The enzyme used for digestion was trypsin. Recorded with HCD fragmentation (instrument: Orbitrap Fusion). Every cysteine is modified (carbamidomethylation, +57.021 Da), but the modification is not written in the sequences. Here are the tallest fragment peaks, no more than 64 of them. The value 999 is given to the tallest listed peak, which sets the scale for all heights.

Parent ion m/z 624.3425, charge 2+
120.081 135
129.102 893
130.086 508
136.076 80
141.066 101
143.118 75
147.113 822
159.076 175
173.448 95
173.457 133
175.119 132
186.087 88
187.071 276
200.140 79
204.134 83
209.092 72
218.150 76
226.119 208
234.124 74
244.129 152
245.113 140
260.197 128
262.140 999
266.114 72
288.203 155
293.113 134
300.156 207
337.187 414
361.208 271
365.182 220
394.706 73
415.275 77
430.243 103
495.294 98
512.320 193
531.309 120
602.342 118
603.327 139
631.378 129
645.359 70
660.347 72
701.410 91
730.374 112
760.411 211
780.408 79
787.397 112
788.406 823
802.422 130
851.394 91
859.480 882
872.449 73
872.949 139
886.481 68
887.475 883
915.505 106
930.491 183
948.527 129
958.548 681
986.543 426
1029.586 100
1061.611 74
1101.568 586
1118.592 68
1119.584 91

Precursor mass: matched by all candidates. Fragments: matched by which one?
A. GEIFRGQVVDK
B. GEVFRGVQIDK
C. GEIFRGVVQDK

Candidate A. The b and y ions that match come to 16 for A, 8 for B and 12 for C.

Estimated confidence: near certain, 99%
Fragment assignments: 147.113 [y(1)] | 262.140 [y(2)] | 361.208 [y(3)] | 645.359 [y(6)] | 948.527 [y(8)] | 1061.611 [y(9)] | 531.309 [y(9)²⁺] | 187.071 [b(2)] | 300.156 [b(3)] | 603.327 [b(5)] | 660.347 [b(6)] | 788.406 [b(7)] | 394.706 [b(7)²⁺] | 887.475 [b(8)] | 986.543 [b(9)] | 1101.568 [b(10)] | 129.102 [y(1)-H2O] | 130.086 [y(1)-NH3] | 244.129 [y(2)-H2O] | 245.113 [y(2)-NH3] | 159.076 [a(2)] | 760.411 [a(7)] | 859.480 [a(8)] | 958.548 [a(9)] | 186.087 [GQ internal] | 120.081 [imm(F)]